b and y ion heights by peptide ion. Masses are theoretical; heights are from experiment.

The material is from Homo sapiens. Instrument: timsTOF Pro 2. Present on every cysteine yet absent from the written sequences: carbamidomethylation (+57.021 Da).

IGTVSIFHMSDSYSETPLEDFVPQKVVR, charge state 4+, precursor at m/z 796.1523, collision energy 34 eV
[272.160,26] "b3"
[363.735,33] "y6^2"
[458.261,11] "b5"
[501.351,11] "y4"
[544.317,24] "y9^2"
[608.838,62] "y10^2"
[713.906,55] "y12^2"
[718.413,27] "b7"
[719.837,51] "b13^2"
[726.462,100] "y6"
[764.430,15] "y13^2"
[872.467,58] "y15^2"
[878.398,34] "b16^2"
[953.999,27] "y16^2"
[986.513,72] "b9"
[997.515,11] "y17^2"
[1087.626,46] "y9"
[1098.545,60] "y19^2"
[1164.065,14] "y20^2"
[1216.668,11] "y10"
[1232.594,44] "y21^2"
[1426.805,24] "y12"

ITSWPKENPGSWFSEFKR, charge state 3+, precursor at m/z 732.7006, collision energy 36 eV
[620.809,33] "y10^2"
[666.357,100] "y5"
[813.425,15] "y6"
[854.926,14] "y14^2"
[947.965,49] "y15^2"
[956.484,19] "b8"
[991.481,50] "y16^2"
[1086.537,49] "y8"
[1110.558,40] "b10"
[1143.558,33] "y9"
[1197.590,58] "b11"
[1240.611,61] "y10"
[1354.654,36] "y11"

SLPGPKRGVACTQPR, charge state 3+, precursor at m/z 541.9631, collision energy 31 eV
[272.172,7] "y2"
[397.238,14] "b8^2"
[501.278,31] "y4"
[522.772,9] "y9^2"
[562.306,13] "b11^2"
[586.819,23] "y10^2"
[635.346,28] "y11^2"
[661.309,13] "y5"
[663.857,42] "y12^2"
[712.383,100] "y13^2"
[732.346,8] "y6"
[736.446,3] "b7"
[831.414,3] "y7"
[888.436,3] "y8"

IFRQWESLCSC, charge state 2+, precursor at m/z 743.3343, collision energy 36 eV
[266.081,73] "y2"
[417.261,32] "b3"
[426.111,100] "y3"
[539.195,10] "y4"
[545.319,54] "b4"
[626.227,10] "y5"
[731.399,24] "b5"
[860.441,57] "b6"
[947.473,26] "b7"
[1060.557,64] "b8"
[1220.588,44] "b9"
[1225.509,26] "y9"
[1307.620,23] "b10"

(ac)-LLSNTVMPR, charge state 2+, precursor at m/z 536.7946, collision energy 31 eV
[272.172,36] "y2"
[403.212,73] "y3"
[502.281,100] "y4"
[603.328,32] "y5"
[717.371,71] "y6"
[804.403,95] "y7"
[917.487,62] "y8"

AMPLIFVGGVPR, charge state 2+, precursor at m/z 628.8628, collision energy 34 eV
[413.222,82] "b4"
[485.283,100] "y5"
[731.420,64] "y7"
[844.504,69] "y8"
[1054.641,49] "y10"

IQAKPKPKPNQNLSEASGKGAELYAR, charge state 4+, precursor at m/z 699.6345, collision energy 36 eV
[313.187,14] "b3"
[409.219,14] "y3"
[446.292,76] "b8^2"
[454.253,66] "y8^2"
[522.303,76] "y4"
[561.799,36] "y11^2"
[651.346,70] "y5"
[666.430,36] "b6"
[669.836,34] "y13^2"
[672.891,34] "b12^2"
[722.383,17] "y6"
[729.433,50] "b13^2"
[779.405,20] "y7"
[783.400,87] "y15^2"
[847.429,70] "y16^2"
[907.500,30] "y8"
[952.977,39] "y18^2"
[1037.574,14] "b20^2"
[1051.553,34] "y10"
[1065.551,70] "y20^2"
[1122.590,16] "y11"
[1129.598,100] "y21^2"
[1338.665,44] "y13"